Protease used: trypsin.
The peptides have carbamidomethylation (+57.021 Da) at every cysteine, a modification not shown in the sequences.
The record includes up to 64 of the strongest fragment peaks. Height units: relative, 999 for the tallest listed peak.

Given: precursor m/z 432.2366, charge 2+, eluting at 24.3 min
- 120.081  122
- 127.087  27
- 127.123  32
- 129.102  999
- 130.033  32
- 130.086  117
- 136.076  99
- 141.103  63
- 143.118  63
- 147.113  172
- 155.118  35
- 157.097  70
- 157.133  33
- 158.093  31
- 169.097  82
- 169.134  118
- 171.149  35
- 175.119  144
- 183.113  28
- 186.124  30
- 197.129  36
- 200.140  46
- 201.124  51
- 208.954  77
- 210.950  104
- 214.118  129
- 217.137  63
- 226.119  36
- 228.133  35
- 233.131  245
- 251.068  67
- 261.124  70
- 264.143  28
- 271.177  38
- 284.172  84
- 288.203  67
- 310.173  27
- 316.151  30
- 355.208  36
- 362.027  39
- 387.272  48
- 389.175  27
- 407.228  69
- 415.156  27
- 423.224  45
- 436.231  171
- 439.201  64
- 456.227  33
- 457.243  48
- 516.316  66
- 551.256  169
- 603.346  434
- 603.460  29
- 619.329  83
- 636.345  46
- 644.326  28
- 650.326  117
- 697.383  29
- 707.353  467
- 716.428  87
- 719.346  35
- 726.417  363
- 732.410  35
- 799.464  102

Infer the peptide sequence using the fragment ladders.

With a charge of 2+, the precursor at m/z 432.2366 amounts to 862.459 Da as a neutral molecule.

y series | from C-terminus | start H2O + H+ (19.018):
y1 175.119: +156.101 = R
y2 288.203: +113.084 = L/I
y3 387.272: +99.069 = V
y4 516.316: +129.044 = E
y5 603.346: +87.030 = S
y6 716.428: +113.082 = L/I
Interval from the last y ion to the full peptide (MH+): 147.04 = M(+15.99)

The match is M(ox)LSEVLR (calculated mass 862.458 Da). The steps do not tell L from I, so the letters chosen there are not shown by the ladders.

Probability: 0.99
Identified fragments:
y1	175.119
y2	288.203
y3	387.272
y4	516.316
y5	603.346
y6	716.428
b2	261.124
y1-NH3	158.093
y2-NH3	271.177
b2-CH4SO	197.129
a2	233.131
internal SEV	316.151